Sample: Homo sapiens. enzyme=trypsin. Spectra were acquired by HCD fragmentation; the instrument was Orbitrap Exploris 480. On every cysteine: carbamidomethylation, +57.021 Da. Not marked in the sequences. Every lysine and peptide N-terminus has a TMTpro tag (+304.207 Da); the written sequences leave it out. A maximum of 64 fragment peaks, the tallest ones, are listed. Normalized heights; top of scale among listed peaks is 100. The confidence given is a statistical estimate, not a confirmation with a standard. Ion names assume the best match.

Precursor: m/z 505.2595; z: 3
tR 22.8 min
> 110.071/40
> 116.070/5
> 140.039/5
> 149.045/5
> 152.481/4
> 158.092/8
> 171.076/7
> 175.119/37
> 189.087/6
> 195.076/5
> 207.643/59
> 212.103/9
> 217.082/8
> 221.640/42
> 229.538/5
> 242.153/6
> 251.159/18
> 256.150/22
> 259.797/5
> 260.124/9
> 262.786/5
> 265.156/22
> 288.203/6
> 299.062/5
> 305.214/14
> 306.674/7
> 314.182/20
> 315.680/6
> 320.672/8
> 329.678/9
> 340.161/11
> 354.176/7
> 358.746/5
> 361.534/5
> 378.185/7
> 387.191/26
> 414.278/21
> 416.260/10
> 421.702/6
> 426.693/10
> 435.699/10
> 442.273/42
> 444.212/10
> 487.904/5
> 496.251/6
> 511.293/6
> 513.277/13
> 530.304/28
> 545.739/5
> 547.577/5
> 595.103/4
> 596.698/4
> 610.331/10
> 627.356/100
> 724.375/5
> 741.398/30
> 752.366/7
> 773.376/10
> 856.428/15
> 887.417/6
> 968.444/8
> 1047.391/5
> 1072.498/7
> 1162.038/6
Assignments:
110.07 → immonium H
158.09 → y1-NH3
175.12 → y1
189.09 → internal-SE-CO
212.10 → internal-NP
217.08 → internal-SE
221.64 → b1++
256.15 → b2-H2O++
265.16 → b2++
288.20 → y2
305.21 → tag ion
314.18 → y5++
320.67 → b3-H2O++
329.68 → b3++
340.16 → internal-PNQ
378.19 → b4-H2O++
387.19 → b4++
414.28 → a1
416.26 → y3
435.70 → b5-NH3++
442.27 → b1
444.21 → b5++
511.29 → b2-H2O
513.28 → y4-NH3
530.30 → y4
610.33 → y5-NH3
627.36 → y5
724.38 → y6-NH3
741.40 → y6
773.38 → b4
856.43 → y7
887.42 → b5
968.44 → y8-NH3
1072.50 → y9
Proposed peptides: {"HSEDNPNQIR": "99%"}
Formula: C56[13C]7H101N19[15N]2O22 | Calculated monoisotopic mass: 1512.7606 Da | Error: -2.6 ppm | Intensity explained: 73% | Backbone bonds with an ion: 9 of 9 | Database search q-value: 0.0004 | Species: Homo sapiens